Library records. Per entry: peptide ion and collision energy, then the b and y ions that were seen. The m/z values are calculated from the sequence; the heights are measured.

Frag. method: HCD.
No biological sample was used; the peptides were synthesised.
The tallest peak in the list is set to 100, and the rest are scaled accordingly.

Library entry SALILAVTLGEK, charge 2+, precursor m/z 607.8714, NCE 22
147.113 3 y1
159.076 9 b2
272.160 56 b3
276.155 2 y2
333.177 9 y3
385.245 46 b4
415.753 2 y8++
446.261 7 y4
472.295 4 y9++
498.329 21 b5
528.837 15 y10++
547.309 16 y5
569.366 12 b6
646.377 28 y6
668.434 6 b7
717.414 65 y7
769.482 3 b8
830.498 100 y8
939.587 1 b10
943.582 36 y9
1056.666 11 y10
1068.630 1 b11

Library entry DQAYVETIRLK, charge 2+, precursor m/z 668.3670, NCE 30
147.113 8 y1
244.093 100 b2
260.197 6 y2
315.130 94 b3
416.298 12 y3
429.774 5 y7++
478.193 21 b4
511.306 11 y8++
529.382 8 y4
546.824 20 y9++
577.262 6 b5
610.854 14 y10++
630.430 27 y5
759.472 73 y6
858.541 83 y7
1021.604 62 y8
1076.537 5 b9
1092.641 52 y9
1189.621 2 b10

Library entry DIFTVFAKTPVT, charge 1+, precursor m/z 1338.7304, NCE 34
229.118 37 b2
316.187 35 y3
376.187 40 b3
417.234 16 y4
477.234 86 b4
545.329 26 y5
576.303 47 b5
616.366 11 y6
723.371 32 b6
763.435 9 y7
794.408 23 b7
922.503 4 b8
1023.551 100 b9
1120.604 4 b10
1219.672 4 b11

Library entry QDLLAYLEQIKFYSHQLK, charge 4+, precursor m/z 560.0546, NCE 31
147.113 9 y1
244.093 22 b2
260.197 11 y2
263.161 3 y4++
306.677 3 y5++
357.177 21 b3
388.255 9 y3
431.243 2 y10+++
461.743 4 y7++
470.261 7 b4
474.258 4 y11+++
511.952 18 y12+++
525.314 12 y4
525.790 15 y8++
541.298 12 b5
566.307 21 y13+++
582.332 15 y9++
589.986 10 y14+++
612.346 22 y5
627.680 1 y15+++
646.362 26 y10++
658.366 6 b11++
704.361 8 b6
710.883 93 y11++
767.425 100 y12++
775.410 19 y6
848.956 44 y13++
884.475 31 y14++
922.478 29 y7
941.017 4 y15++
1050.573 17 y8
1163.657 6 y9
1291.716 2 y10